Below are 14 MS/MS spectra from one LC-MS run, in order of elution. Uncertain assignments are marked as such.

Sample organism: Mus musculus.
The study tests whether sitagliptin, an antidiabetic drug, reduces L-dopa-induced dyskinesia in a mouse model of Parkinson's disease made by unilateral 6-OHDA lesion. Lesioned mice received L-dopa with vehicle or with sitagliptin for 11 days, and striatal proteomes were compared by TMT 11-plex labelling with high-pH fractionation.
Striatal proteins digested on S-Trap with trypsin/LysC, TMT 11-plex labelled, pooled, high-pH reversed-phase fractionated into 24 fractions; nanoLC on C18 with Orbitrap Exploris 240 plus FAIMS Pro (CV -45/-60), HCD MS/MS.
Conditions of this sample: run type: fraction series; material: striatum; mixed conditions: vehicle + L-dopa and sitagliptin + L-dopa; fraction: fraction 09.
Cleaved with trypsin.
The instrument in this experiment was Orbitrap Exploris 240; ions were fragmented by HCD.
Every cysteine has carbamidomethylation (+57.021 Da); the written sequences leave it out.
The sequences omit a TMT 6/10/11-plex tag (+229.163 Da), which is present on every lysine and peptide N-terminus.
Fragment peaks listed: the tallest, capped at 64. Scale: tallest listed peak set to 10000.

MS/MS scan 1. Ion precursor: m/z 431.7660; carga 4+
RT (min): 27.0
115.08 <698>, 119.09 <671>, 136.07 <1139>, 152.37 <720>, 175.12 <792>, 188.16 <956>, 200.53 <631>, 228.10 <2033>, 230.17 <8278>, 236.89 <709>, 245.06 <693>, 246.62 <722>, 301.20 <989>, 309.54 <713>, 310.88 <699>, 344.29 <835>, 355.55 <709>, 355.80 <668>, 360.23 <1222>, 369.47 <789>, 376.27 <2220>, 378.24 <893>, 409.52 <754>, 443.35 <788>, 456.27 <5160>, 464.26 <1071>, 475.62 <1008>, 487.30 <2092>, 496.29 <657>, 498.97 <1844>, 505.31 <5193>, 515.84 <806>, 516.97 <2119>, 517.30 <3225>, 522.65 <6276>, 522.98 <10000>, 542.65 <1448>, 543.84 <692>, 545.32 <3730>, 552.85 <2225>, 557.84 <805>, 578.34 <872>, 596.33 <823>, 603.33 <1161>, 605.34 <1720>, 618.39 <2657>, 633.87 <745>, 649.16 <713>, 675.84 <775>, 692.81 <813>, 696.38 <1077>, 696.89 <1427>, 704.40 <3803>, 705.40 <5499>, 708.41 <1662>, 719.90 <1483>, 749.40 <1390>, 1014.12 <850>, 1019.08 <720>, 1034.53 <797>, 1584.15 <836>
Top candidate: AYREKIEK
Reliability: 0.99
Molecular formula: C70[13C]12H137N16[15N]3O20
Calculated mass: 1723.0601 Da
Mass error: -14.6 ppm
Matched intensity: 31%
Bond coverage: 7 of 7
Marked peaks: {"376.27": "y1+", "505.31": "y2+", "618.39": "y3+", "552.85": "y5++", "301.20": "b1+", "464.26": "b2+", "749.40": "b4+", "487.30": "y2-H2O+", "543.84": "y5-H2O++", "603.33": "b3-NH3+", "545.32": "b5-NH3++", "136.07": "imm Y", "230.17": "whole tag"}

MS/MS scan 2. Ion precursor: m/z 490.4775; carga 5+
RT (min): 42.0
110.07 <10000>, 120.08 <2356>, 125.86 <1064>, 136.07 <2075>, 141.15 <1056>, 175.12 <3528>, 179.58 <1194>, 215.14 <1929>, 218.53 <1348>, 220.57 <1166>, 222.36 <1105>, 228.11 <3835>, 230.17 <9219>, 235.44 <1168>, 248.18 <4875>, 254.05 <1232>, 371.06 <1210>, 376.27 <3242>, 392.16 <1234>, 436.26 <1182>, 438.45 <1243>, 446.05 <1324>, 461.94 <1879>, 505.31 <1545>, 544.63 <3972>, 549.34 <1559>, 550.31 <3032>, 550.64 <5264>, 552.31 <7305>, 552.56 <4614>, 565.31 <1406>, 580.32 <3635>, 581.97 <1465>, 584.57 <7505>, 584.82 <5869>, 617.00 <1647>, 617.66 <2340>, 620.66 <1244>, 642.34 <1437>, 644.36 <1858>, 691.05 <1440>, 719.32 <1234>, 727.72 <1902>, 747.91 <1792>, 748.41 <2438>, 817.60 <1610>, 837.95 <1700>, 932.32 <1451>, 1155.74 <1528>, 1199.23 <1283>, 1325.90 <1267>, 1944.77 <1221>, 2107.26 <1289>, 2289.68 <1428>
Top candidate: no reliable match

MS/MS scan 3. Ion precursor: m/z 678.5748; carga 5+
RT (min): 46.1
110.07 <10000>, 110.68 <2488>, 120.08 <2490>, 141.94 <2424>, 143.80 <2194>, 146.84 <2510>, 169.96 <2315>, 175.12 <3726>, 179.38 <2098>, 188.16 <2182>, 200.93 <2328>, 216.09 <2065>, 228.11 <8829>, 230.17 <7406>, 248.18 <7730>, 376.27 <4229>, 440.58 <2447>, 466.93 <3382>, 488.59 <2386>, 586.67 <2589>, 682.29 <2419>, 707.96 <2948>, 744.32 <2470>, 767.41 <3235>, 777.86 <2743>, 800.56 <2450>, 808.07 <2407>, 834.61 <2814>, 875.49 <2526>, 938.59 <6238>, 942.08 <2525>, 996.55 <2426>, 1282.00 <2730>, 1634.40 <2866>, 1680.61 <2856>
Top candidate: no confident match

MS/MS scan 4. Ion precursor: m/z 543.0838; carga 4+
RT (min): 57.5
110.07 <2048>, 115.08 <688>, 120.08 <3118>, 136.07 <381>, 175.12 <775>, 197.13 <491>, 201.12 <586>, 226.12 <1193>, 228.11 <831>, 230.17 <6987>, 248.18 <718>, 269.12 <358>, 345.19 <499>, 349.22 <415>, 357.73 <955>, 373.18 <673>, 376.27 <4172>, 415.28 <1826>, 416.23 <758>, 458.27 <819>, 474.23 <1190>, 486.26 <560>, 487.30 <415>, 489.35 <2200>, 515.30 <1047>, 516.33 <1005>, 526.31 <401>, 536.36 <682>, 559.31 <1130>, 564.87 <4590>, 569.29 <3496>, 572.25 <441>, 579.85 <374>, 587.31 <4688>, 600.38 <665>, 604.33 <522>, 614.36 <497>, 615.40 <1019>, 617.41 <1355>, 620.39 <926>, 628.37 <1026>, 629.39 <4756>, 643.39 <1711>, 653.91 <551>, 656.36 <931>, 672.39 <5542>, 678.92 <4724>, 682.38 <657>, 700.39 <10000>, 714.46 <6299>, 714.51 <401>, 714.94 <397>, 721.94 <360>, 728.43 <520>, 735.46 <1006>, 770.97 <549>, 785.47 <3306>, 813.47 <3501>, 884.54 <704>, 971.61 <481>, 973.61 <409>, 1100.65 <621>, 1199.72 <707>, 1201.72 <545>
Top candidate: none found

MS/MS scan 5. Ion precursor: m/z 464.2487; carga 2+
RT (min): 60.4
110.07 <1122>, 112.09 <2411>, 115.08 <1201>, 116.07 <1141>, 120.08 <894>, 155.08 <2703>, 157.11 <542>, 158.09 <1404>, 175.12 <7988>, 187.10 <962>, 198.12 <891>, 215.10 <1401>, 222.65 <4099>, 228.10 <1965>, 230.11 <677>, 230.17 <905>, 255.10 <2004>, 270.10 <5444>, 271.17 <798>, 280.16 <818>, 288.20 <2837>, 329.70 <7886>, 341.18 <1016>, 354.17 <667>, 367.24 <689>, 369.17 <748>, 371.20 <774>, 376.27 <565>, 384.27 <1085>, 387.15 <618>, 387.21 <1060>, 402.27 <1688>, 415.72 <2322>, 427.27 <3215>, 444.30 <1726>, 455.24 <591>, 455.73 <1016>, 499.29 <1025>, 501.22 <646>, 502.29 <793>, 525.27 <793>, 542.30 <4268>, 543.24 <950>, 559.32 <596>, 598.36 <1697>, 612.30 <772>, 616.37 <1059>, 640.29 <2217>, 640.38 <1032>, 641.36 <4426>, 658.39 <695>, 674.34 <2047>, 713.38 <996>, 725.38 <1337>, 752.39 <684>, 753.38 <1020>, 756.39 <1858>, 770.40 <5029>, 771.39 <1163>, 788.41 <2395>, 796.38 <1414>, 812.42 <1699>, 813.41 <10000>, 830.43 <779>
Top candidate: none found

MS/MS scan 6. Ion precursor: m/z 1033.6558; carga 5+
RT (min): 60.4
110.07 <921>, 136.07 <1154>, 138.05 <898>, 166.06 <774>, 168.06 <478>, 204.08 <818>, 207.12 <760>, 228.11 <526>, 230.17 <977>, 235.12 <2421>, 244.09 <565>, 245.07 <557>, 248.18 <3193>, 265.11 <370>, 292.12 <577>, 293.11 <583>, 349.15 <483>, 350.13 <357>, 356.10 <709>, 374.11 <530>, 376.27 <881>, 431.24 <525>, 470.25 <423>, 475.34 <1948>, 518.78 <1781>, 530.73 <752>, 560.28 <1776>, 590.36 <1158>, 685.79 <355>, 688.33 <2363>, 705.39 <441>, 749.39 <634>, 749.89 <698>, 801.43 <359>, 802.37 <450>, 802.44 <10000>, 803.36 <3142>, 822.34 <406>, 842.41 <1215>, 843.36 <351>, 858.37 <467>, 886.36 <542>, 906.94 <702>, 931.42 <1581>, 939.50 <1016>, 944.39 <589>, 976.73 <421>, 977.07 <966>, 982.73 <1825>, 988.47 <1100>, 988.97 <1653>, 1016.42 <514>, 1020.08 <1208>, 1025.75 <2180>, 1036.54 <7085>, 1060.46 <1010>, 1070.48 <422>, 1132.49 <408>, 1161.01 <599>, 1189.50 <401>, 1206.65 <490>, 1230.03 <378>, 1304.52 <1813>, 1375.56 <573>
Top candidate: no peptide assigned

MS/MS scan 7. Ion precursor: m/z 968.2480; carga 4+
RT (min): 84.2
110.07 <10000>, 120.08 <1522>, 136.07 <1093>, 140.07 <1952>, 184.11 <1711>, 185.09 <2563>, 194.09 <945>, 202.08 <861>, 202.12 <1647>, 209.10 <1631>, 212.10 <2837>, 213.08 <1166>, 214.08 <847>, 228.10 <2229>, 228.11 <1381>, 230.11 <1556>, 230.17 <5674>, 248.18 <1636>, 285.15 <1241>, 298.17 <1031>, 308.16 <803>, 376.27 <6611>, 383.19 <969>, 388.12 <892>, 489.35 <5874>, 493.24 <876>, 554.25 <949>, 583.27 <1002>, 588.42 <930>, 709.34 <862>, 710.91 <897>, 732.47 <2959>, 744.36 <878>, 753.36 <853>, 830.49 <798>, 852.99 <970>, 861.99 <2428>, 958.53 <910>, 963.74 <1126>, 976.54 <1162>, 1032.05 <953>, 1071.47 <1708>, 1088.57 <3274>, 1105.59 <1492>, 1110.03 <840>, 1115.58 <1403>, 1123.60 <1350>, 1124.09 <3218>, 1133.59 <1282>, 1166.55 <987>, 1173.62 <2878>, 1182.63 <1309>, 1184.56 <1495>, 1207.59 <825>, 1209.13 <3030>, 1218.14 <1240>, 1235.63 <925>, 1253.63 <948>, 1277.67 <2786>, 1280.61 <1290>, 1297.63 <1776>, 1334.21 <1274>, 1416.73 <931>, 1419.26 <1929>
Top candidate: unknown

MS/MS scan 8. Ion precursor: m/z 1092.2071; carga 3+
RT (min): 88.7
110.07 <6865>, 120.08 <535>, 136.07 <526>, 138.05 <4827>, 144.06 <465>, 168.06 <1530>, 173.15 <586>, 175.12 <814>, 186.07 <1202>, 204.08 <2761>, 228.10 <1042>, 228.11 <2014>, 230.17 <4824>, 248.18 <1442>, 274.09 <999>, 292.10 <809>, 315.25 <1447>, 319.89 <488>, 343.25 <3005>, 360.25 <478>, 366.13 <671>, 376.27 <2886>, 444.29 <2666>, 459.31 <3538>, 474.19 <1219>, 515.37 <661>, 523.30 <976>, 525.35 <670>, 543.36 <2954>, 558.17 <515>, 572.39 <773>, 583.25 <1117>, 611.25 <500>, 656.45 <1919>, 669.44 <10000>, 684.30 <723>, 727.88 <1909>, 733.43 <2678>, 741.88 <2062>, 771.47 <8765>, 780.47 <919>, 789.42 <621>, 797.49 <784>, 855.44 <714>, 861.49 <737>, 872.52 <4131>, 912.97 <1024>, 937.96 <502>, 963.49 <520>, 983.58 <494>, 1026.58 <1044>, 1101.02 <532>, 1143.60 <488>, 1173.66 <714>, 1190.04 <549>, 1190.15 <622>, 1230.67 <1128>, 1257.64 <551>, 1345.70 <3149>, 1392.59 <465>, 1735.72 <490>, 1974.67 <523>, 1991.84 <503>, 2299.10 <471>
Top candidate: no peptide assigned

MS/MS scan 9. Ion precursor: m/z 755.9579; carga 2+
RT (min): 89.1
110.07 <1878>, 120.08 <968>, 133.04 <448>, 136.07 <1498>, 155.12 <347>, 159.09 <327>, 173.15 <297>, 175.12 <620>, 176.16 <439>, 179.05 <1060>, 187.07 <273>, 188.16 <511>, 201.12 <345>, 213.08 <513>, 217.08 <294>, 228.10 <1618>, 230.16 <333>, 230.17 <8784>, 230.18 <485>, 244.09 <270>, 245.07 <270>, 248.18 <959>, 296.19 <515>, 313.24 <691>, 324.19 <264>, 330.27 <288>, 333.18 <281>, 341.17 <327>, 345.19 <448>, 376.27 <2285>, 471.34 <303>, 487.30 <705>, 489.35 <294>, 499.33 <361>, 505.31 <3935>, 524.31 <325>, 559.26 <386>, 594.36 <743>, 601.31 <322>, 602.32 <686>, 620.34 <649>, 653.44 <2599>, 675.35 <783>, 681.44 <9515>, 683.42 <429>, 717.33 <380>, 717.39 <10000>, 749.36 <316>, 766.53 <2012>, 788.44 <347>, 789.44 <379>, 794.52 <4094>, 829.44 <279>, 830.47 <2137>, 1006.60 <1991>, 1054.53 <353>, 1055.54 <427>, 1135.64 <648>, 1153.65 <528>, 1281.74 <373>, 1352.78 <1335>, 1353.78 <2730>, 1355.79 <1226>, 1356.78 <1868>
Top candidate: none found

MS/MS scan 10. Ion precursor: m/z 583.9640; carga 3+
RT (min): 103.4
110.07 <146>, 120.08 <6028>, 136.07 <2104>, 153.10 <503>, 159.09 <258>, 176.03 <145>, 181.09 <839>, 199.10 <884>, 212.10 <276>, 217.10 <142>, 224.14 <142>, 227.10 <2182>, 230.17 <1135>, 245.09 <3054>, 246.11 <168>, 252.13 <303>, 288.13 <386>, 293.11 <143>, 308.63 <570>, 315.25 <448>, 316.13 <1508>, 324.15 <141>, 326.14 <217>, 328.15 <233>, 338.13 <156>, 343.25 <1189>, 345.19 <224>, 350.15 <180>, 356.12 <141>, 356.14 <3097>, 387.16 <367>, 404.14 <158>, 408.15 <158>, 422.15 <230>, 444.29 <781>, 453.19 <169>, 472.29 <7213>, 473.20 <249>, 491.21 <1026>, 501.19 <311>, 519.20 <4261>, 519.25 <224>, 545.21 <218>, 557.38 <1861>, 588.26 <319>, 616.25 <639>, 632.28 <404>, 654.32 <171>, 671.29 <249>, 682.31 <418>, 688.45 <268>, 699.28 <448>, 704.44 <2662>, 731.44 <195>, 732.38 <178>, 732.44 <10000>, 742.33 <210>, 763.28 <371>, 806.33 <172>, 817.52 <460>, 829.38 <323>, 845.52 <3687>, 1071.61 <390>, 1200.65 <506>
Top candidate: no reliable match

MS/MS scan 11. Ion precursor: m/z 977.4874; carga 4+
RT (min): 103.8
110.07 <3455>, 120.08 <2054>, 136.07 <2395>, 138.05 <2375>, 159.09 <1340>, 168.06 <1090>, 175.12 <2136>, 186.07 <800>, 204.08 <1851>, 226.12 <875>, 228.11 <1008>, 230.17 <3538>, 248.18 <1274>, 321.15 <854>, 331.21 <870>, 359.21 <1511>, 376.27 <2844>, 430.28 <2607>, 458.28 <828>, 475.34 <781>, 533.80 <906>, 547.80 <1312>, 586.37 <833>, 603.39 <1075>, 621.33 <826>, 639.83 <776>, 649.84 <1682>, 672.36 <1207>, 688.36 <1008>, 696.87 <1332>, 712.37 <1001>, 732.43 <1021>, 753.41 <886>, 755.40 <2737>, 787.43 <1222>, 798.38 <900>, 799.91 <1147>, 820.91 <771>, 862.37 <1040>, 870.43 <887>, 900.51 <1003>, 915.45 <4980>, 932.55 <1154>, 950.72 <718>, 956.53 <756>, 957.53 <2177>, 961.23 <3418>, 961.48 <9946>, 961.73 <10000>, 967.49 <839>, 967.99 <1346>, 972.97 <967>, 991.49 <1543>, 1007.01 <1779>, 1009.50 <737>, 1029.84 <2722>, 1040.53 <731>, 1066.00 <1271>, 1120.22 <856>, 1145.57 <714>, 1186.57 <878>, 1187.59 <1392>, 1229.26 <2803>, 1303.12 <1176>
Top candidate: unassigned

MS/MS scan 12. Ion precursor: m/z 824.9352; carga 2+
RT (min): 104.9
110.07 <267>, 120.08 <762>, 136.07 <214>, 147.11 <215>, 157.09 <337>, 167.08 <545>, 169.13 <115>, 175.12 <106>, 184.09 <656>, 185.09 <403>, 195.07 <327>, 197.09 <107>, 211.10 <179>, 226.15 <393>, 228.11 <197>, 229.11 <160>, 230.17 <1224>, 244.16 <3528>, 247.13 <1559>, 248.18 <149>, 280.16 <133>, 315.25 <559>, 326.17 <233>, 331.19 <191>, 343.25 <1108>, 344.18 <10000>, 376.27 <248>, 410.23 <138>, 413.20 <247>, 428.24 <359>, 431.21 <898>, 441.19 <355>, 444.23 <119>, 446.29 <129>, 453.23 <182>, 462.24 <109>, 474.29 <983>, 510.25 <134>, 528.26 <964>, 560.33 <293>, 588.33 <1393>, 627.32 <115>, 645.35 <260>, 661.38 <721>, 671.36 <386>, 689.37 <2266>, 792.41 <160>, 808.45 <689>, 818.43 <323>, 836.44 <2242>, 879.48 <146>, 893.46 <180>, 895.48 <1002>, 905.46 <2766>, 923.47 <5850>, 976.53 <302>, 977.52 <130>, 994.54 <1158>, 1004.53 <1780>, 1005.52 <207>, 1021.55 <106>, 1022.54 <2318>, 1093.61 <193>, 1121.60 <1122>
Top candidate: unidentified

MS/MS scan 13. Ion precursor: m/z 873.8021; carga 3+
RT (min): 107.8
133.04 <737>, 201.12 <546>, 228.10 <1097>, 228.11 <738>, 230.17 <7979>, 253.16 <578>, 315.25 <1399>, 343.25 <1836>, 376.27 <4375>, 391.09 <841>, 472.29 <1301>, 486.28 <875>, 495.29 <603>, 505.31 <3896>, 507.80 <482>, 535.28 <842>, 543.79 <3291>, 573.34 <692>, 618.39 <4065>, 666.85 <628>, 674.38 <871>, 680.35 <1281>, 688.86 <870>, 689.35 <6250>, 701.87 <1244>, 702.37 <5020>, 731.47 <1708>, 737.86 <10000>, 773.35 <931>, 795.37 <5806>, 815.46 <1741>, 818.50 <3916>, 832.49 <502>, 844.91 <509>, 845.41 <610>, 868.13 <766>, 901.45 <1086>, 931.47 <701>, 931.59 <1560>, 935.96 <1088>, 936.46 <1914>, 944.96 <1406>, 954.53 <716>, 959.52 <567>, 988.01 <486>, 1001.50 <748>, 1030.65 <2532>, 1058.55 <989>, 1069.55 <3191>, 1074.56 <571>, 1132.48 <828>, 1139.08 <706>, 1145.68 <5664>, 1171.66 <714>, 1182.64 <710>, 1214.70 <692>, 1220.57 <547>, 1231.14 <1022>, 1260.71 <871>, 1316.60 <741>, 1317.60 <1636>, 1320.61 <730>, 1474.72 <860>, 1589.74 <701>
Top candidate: no peptide assigned

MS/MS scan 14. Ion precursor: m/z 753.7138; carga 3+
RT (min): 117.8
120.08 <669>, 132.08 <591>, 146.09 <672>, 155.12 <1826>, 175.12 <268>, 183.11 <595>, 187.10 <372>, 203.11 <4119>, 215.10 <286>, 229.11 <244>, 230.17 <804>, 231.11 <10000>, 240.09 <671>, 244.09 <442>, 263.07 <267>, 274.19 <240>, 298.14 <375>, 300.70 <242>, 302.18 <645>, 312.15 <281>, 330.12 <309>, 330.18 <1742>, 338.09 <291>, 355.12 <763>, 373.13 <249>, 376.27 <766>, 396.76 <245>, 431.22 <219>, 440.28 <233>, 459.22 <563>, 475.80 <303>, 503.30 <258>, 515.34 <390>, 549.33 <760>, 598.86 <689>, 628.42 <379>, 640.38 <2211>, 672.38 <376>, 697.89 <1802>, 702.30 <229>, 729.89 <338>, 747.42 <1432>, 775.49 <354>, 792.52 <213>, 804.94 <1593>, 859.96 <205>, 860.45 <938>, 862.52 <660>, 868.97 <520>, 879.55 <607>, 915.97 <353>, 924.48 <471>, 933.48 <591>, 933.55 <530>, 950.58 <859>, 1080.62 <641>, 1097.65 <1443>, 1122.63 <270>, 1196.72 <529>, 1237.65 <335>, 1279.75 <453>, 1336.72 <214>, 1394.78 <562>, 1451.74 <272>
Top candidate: not identified